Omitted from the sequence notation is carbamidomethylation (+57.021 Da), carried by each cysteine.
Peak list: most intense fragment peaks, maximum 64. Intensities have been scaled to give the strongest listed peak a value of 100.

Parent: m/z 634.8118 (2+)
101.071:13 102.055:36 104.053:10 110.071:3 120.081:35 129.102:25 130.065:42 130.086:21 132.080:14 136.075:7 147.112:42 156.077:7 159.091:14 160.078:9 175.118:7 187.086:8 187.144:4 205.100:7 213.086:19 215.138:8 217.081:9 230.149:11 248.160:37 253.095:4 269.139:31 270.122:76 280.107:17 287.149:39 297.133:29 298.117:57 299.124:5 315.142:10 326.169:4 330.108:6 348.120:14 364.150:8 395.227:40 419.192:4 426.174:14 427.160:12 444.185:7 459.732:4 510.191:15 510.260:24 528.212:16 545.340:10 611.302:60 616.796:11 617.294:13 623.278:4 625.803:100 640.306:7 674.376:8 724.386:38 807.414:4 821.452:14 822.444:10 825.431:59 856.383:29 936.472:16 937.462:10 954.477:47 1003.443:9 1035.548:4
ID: QWETLTDFTK (confidence 0.99)
Modified residues: none
Molecular formula: C58H85N13O19
Calculated mass: 1267.6085 Da
Bonds covered: 8 of 9
Taxon: Homo sapiens
Neutral mass: 1267.609 Da
Residues whose order the peaks leave open: Q1-W2
Interpreted peaks: 101.07 a1, 102.06 immonium E, 120.08 immonium F, 129.10 y1-H2O, 130.09 y1-NH3, 147.11 y1, 159.09 immonium W, 187.14 int TL-CO, 215.14 int TL, 217.08 int TD, 230.15 y2-H2O, 248.16 y2, 287.15 a2, 297.13 b2-H2O, 298.12 b2-NH3, 315.14 b2, 364.15 int TDF, 395.23 y3, 426.17 b3-H2O, 427.16 b3-NH3, 444.19 b3, 510.26 y4, 528.21 b4-NH3, 611.30 y5, 625.80 precursor-H2O^2+, 640.31 b5-H2O, 724.39 y6, 807.41 y7-H2O, 825.43 y7, 856.38 b7-H2O, 936.47 y8-H2O, 954.48 y8, 1003.44 b8-H2O

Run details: Material from Homo sapiens was analysed. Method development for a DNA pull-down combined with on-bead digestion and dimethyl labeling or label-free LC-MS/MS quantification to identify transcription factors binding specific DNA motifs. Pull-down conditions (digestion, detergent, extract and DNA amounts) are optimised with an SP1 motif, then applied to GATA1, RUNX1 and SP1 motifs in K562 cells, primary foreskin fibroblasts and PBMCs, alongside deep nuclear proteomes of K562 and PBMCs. Conditions of this sample: strain: K562; treatment: none (nuclear proteome); extract: nuclear extract, FASP digest; method: label-free, SAX fractionation; fraction: SAX pH 4. Acquired with HCD fragmentation.